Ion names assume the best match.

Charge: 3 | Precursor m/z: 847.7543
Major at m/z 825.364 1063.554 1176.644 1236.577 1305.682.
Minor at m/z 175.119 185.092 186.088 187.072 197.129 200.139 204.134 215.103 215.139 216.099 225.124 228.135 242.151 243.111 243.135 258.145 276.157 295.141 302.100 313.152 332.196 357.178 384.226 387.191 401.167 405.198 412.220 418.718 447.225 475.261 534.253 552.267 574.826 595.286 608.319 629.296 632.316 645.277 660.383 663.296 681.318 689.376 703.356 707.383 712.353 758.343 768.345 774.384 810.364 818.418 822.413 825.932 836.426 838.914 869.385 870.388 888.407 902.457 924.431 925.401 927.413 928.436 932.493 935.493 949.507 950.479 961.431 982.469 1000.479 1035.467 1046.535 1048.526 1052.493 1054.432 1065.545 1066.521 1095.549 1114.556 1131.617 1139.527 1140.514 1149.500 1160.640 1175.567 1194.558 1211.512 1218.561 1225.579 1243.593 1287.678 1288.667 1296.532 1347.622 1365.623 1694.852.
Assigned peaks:
276.16 → y2 +EK
405.20 → y3 +E
552.27 → y4 +F
681.32 → y5 +E
768.35 → y6 +S
825.36 → y7 +G
924.43 → y8 +V
1052.49 → y9 +Q
1139.53 → y10 +S
1236.58 → y11 +P
1365.62 → y12 +E
242.15 → b2 +LQ
608.32 → b6
707.38 → b7 +V
836.43 → b8 +E
418.72 → b8++
949.51 → b9 +L
475.26 → b9++
1063.55 → b10 +N
1176.64 → b11 +L
1305.68 → b12 +E
258.15 → y2-H2O
387.19 → y3-H2O
534.25 → y4-H2O
663.30 → y5-H2O
1035.47 → y9-NH3
1218.56 → y11-H2O
1347.62 → y12-H2O
225.12 → b2-NH3
689.38 → b7-H2O
818.42 → b8-H2O
932.49 → b9-NH3
1046.54 → b10-NH3
1287.68 → b12-H2O
1288.67 → b12-NH3
185.09 → int. PS
186.09 → int. QG
200.14 → int. LN-CO
215.14 → int. EL-CO
216.10 → int. SQ
228.14 → int. LN
243.14 → int. EL
295.14 → int. PSQ-H2O
313.15 → int. PSQ
357.18 → int. ELN
412.22 → int. PSQV
Plausible peptides:
  LQGAHTVELNLEPSQVGSEFEEK, 0.99
Modifications: none; Monoisotopic mass: 2540.2395 Da; Matched intensity: 69%; Source protein: NAD-dependent protein deacylase (cobB, A0A7H8UI65); Protein's organism: Enterobacter cloacae; Precursor neutral mass: 2540.241 Da

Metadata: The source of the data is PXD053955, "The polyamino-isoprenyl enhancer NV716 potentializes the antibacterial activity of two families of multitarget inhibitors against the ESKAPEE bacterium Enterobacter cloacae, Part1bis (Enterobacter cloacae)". Taxonomy: Enterobacter cloacae. Conditions of this sample: strain: ATCC 23355; material: cell lysate; extract: streptavidin enrichment of click-labelled proteins. The proteins underwent trypsin digestion. Data were collected on Q Exactive Plus. The software merged each recognised isotope cluster into one peak at charge 1.